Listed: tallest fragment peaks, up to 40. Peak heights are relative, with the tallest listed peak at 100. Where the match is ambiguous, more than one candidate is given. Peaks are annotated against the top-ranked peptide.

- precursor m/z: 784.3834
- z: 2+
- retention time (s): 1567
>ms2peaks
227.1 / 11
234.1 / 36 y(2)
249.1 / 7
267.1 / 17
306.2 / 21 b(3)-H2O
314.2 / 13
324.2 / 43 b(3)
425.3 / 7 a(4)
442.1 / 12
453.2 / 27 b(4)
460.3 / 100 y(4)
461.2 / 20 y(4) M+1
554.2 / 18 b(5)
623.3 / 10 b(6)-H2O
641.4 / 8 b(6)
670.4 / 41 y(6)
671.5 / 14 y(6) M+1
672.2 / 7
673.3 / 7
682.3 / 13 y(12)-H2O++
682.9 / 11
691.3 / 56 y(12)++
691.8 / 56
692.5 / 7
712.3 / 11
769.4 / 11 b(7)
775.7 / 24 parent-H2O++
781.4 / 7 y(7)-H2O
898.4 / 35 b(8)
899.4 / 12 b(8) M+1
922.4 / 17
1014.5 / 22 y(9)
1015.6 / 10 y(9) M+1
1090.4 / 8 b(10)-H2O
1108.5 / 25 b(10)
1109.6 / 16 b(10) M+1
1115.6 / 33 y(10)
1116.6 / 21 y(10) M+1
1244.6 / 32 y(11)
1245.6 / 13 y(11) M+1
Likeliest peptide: SVHETSQEPLPESK (confidence 0.99)
Modifications: none; Molecular formula: C66H106N18O26; Calculated monoisotopic mass: 1566.7526 Da; Precursor error: -0.2 ppm; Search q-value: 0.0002; Order not fixed by the main ion series: S1-V2, P9-L10, P11-E12, S13-K14

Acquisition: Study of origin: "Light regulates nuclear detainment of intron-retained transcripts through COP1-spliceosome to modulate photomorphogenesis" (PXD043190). The biological source of the sample is Arabidopsis thaliana. Sample details: genotype: DCS6 overexpression (YFP tag); treatment: immunoprecipitation bait DCS6 (YFP tag). Peptides were generated by digestion with trypsin. Instrument: Orbitrap Fusion; fragmentation: HCD. Fragment m/z values are accurate only to about 0.5.